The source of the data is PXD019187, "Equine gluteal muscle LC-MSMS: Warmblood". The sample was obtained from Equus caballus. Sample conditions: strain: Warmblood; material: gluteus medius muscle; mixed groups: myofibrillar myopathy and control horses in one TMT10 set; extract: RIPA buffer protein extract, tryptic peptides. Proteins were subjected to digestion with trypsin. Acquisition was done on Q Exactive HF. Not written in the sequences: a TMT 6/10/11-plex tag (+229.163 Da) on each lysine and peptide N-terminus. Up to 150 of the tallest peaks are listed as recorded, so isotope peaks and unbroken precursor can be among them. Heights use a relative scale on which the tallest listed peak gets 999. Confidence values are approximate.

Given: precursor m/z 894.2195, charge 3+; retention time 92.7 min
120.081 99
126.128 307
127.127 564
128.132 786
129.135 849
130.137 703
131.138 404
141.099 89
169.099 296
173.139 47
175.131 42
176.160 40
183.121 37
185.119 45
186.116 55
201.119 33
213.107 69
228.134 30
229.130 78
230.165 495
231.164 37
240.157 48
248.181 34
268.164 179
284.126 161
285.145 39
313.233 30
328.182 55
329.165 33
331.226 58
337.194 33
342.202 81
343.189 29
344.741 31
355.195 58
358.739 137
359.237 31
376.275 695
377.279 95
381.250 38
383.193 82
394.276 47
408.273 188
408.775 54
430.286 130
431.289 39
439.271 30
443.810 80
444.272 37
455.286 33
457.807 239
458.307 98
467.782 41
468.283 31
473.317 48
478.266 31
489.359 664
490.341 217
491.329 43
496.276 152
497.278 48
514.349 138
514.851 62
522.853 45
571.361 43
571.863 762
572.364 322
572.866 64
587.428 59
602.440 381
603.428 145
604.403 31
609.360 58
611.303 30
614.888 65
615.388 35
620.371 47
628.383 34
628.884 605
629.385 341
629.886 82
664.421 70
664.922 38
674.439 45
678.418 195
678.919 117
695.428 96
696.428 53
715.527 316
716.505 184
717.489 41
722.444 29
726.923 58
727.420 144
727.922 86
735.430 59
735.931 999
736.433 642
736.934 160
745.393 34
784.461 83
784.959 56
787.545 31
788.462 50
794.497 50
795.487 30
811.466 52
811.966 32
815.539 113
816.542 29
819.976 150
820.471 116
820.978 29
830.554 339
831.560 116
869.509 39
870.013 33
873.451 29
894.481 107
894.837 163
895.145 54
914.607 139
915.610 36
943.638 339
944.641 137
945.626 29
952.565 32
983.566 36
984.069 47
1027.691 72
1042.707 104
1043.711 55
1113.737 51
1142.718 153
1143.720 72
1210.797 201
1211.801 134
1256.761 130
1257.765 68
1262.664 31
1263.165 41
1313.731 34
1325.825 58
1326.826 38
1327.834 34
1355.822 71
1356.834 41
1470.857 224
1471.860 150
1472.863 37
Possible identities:
#1 KEVVLDNVDPAVLDLIIK (0.99)
Molecular formula: C115[13C]12H217N24[15N]3O34; Precursor mass error: -1.1 ppm; Share of listed intensity explained: 80%; Protein match: Kelch-like protein 41 (KLHL41, F6W4S0); Position in protein: 96-113
Fragment matches:
126.128: tag reporter
127.127: tag reporter
128.132: tag reporter
129.135: tag reporter
130.137: tag reporter
131.138: tag reporter
169.099: internal PA
268.164: internal PAV
284.126: internal DPA
342.202: internal LDL
358.739: b2^2
359.237: b2^2 isotope
376.275: y1
377.279: y1 isotope
381.250: internal PAVL
383.193: internal VDPA
408.273: b3^2
408.775: b3^2 isotope
455.286: internal LDLI
457.807: b4^2
458.307: b4^2 isotope
489.359: y2
496.276: internal PAVLD
497.278: internal PAVLD isotope
514.349: b5^2
514.851: b5^2 isotope
571.863: b6^2
572.364: b6^2 isotope
572.866: b6^2 2nd isotope
587.428: b1
602.440: y3
609.360: internal PAVLDL
620.371: b7-17^2
628.884: b7^2
629.385: b7^2 isotope
629.886: b7^2 2nd isotope
678.418: b8^2
678.919: b8^2 isotope
715.527: y4
726.923: b9-18^2
727.420: b9-17^2
727.922: b9-17^2 isotope
735.931: b9^2
736.433: b9^2 isotope
736.934: b9^2 2nd isotope
784.461: b10^2
784.959: b10^2 isotope
787.545: a3
811.466: b11-17^2
811.966: b11-17^2 isotope
815.539: b3
816.542: b3 isotope
819.976: b11^2
820.471: b11^2 isotope
820.978: b11^2 2nd isotope
830.554: y5
831.560: y5 isotope
869.509: b12^2
870.013: b12^2 isotope
914.607: b4
915.610: b4 isotope
943.638: y6
944.641: y6 isotope
983.566: b14^2
984.069: b14^2 isotope
1027.691: b5
1042.707: y7
1043.711: y7 isotope
1113.737: y8
1142.718: b6
1143.720: b6 isotope
1210.797: y9
1211.801: y9 isotope
1256.761: b7
1257.765: b7 isotope
1325.825: y10
1326.826: y10 isotope
1327.834: a8
1355.822: b8
1356.834: b8 isotope
1470.857: b9
1471.860: b9 isotope
1472.863: b9 2nd isotope